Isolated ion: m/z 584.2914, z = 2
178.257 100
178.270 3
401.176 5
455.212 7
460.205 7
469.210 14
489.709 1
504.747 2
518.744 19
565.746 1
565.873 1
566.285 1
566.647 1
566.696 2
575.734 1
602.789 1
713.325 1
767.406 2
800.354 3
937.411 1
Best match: REDSPQSHVL [0.99]
PTMs: none
Elemental formula: C48H78N16O18
Calculated monoisotopic mass: 1166.5680 Da
Precursor mass error: +0.2 ppm
Bonds covered: 5 of 9
Observed mass: 1166.568 Da
Peak assignments: 401.18 = b3, 460.21 = b8-H2O++, 469.21 = b8++, 518.74 = b9++, 713.33 = b6, 767.41 = y7, 800.35 = b7, 937.41 = b8

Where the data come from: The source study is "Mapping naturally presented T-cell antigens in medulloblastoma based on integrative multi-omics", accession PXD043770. The sample was sourced from Homo sapiens. The sample: material: brain tumor tissue; clinical group: medulloblastoma; extract: HLA class I immunoprecipitation (W6/32). These peptides were analyzed without prior protease digestion. Fragmentation: CID; instrument: Orbitrap Fusion Lumos.